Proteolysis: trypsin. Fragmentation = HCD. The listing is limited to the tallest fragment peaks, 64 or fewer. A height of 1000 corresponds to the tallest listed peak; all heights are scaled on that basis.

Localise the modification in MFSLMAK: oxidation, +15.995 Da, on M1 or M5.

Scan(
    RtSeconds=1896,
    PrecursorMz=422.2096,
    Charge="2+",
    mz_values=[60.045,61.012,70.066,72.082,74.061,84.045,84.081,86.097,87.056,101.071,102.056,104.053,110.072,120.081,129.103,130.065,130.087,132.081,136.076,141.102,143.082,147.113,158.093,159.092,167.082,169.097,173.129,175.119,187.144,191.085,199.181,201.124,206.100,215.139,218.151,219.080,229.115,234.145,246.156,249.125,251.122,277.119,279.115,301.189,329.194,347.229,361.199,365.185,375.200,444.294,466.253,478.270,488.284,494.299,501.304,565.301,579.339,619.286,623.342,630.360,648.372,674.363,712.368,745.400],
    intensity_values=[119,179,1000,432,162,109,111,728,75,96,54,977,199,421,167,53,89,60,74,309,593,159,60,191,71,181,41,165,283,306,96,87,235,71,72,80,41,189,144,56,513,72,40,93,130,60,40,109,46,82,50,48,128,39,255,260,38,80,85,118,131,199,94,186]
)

The modification is placed on M5, which gives MFSLM[Oxidation]AK. The signal assigned to y3 at 365.185, y5 at 565.301 and y6 at 712.368 is compatible with M5 and not with M1.

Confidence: firm
Assigned peaks: 147.113 -> y1, 218.151 -> y2, 365.185 -> y3, 478.270 -> y4, 565.301 -> y5, 712.368 -> y6, 279.115 -> b2, 129.103 -> y1-H2O, 130.087 -> y1-NH3, 201.124 -> y2-NH3, 301.189 -> y3-CH4SO, 501.304 -> y5-CH4SO, 648.372 -> y6-CH4SO, 251.122 -> a2, 60.045 -> Imm-S, 84.081 -> Imm-K-NH3, 86.097 -> Imm-L/I, 104.053 -> Imm-M, 120.081 -> Imm-F